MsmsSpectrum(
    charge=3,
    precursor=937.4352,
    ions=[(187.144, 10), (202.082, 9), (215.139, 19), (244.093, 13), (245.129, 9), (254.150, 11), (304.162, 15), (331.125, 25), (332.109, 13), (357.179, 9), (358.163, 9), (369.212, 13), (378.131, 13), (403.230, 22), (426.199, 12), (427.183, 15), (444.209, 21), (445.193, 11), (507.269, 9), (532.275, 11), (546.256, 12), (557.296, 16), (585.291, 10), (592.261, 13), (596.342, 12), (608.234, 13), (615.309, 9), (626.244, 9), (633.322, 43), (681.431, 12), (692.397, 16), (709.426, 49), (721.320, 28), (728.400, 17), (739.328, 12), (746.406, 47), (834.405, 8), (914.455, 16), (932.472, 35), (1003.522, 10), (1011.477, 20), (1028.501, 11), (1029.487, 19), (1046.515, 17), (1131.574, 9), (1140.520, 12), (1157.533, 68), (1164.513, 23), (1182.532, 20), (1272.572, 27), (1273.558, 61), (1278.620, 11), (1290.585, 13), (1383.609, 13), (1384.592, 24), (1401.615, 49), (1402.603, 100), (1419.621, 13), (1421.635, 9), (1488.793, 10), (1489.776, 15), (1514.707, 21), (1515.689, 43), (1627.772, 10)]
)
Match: no confident match
Measured neutral mass: 2809.284 Da

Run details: Species sampled: Saccharomyces cerevisiae. Digestion of the proteins employed trypsin. Measured on Orbitrap Fusion Lumos. Fragment peaks have been charge-reduced to 1+ wherever their charge could be determined.